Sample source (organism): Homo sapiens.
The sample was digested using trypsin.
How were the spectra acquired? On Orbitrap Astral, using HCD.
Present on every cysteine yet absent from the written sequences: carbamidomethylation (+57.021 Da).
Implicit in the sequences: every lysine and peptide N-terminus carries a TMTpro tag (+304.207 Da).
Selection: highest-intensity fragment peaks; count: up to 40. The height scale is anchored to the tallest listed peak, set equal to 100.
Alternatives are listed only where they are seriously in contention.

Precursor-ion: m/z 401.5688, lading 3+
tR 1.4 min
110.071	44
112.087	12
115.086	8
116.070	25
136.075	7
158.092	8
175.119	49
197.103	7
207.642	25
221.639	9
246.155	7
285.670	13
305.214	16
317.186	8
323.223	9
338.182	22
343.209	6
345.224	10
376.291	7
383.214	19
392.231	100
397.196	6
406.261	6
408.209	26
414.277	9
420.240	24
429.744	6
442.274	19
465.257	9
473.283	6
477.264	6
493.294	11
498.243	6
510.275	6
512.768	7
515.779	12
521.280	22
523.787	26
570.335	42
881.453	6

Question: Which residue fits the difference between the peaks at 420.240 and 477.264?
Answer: They sit 57.024 apart, and that matches glycine (G) (residue mass 57.021).

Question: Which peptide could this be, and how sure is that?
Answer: DGRPQAVR
Confidence: very strong

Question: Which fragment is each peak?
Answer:
175.119	y1
345.224	y3
473.283	y4
570.335	y5
285.670	y5++
392.231	y7++
420.240	b1
477.264	b2
317.186	b3++
429.744	b5++
465.257	b6++
158.092	y1-NH3
112.087	immonium R-NH3
305.214	cleaved tag

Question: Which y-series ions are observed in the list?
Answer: y1, y3, y4, y5 and y7.

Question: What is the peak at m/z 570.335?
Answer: The signal at m/z 570.335 corresponds to y5, namely the last 5 residues (PQAVR), charge 1+.

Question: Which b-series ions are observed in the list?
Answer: b1, b2, b3, b5 and b6.

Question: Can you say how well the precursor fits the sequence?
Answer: Error -0.5 ppm vs. calculated m/z 401.5690.